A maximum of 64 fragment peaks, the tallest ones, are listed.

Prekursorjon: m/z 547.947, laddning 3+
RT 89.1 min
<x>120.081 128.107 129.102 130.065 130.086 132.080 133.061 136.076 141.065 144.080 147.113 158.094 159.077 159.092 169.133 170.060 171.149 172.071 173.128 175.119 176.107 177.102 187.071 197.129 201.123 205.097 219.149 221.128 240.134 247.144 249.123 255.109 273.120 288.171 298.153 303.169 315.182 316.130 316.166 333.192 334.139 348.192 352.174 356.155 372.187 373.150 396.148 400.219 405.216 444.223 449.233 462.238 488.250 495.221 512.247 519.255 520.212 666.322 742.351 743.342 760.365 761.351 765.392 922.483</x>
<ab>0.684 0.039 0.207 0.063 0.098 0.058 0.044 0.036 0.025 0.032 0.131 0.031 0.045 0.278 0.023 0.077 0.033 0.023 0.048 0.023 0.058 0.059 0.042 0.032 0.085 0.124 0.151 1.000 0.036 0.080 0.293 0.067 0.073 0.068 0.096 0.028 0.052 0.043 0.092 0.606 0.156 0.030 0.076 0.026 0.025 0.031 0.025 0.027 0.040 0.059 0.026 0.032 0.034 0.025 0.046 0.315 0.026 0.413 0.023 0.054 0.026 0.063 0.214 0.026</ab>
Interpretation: TFVTGNTGVVFGEWK
Match probability: 99%
Alternative assignments: none in contention
Modified residues: none
Elemental formula: C77H112N18O22
Matched intensity: 83%
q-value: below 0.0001
Source protein: 2,3,4,5-tetrahydropyridine-2,6-dicarboxylate N-acetyltransferase (dapD, A0A0B6AS09)
Species: Priestia megaterium
Neutral mass: 1640.819 Da
Annotated peaks: 221.128 [a2+], 120.081 [Imm-F], 333.192 [y2+], 666.322 [y5+], 519.255 [y4+], 249.123 [b2+], 159.092 [Imm-W], 765.392 [y6+], 129.102 [y1-H2O+], 334.139 [int FGE], 219.149 [int FV-CO], 147.113 [y1+], 205.097 [int FG], 130.086 [y1-NH3+], 316.166 [y2-NH3+], 201.123 [int VT], 247.144 [int FV], 273.120 [int TGN], 255.109 [int TGN-H2O], 761.351 [b8-NH3+], 444.223 [y3-H2O+], 177.102 [int FG-CO], 315.182 [y2-H2O+], 173.128 [int VT-CO], 159.077 [int TG], 316.130 [int EW], 187.071 [int GE], 405.216 [int FVTG], 488.250 [b5-H2O+], 462.238 [y3+], 373.150 [int GEW], 348.192 [b3+], 760.365 [b8-H2O+], 141.065 [int TG-H2O], 372.187 [int VTGN], 172.071 [int GN]

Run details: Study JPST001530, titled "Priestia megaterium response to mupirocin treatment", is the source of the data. Species sampled: Priestia megaterium NBRC 15308 = ATCC 14581. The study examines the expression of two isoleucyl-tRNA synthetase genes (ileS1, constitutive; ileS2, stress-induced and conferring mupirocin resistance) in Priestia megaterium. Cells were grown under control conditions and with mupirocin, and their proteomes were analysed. Sample details: strain: NBRC 15308 (ATCC 14581). For digestion, trypsin was used. MS/MS acquired on Q Exactive.